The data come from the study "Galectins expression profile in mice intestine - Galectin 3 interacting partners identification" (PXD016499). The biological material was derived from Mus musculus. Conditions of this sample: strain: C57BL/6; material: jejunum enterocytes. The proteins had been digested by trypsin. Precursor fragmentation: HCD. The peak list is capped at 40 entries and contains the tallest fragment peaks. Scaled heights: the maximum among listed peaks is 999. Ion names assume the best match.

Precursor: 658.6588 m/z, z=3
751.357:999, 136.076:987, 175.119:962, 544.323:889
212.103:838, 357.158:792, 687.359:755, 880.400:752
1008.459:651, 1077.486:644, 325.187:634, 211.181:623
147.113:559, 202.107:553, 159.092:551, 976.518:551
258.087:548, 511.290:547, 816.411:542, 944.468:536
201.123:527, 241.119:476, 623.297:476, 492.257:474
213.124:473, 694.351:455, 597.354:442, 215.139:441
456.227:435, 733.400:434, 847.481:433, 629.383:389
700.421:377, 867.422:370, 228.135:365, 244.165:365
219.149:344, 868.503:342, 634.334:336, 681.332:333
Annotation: 175.119 [y1] | 325.187 [internal PNL] | 357.158 [internal PC[+57.0215]V] | 456.227 [internal PC[+57.0215]VV] | 492.257 [y4] | 511.290 [b5] | 623.297 [y5] | 687.359 [y7-CH4SO] | 694.351 [y6] | 751.357 [y7] | 880.400 [y8] | 1008.459 [y9]
Leading candidate: VSPNLPC[+57.0215]VVQEGAMVM[+15.9949]AR 0.85
Theoretical neutral mass: 1972.9533 Da
Precursor error: +0.7 ppm
Cleavages seen: 8 of 17
Protein's organism: Mus musculus
Observed mass: 1972.955 Da
Order taken from the database: V1-L5, P6-V9, V15-A17